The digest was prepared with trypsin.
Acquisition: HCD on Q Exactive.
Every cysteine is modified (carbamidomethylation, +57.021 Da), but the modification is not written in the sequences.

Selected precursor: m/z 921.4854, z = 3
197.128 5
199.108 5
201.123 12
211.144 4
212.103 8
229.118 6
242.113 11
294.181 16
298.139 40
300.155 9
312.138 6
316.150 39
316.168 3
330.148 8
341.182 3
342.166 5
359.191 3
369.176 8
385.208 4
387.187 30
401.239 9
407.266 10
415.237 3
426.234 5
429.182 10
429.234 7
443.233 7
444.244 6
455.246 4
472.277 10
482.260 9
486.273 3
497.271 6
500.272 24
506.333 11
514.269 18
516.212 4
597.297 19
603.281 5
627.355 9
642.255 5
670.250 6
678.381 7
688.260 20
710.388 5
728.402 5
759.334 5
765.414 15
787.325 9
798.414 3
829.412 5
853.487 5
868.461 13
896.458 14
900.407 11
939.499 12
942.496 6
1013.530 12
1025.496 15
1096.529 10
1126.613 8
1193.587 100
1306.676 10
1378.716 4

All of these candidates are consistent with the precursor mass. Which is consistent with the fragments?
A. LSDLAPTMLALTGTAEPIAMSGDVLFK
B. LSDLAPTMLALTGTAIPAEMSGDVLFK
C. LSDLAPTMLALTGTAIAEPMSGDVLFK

B, namely LSDLAPTMLALTGTAIPAEMSGDVLFK. Matches among the b and y ions: 15 for A, 19 for B and 17 for C.

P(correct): 0.99
Explained peaks:
int(PT) 199.108
b2+ 201.123
int(IP) 211.144
int(DL) 229.118
y2+ 294.181
b3-H2O+ 298.139
int(DLA) 300.155
int(PTM-H2O) 312.138
b3+ 316.150
int(MLA) 316.168
int(PTM) 330.148
int(GDVL) 385.208
int(SDLA) 387.187
a4+ 401.239
y3+ 407.266
int(PAEM) 429.182
b4+ 429.234
int(PTML) 443.233
a5+ 472.277
b5-H2O+ 482.260
b5+ 500.272
y4+ 506.333
int(PTMLA) 514.269
int(PAEMS) 516.212
y11++ 597.297
int(PTMLAL) 627.355
y6+ 678.381
y7+ 765.414
b8+ 829.412
y8+ 896.458
b9+ 942.496
b10+ 1013.530
y9+ 1025.496
y10+ 1096.529
b11+ 1126.613
y11+ 1193.587
y12+ 1306.676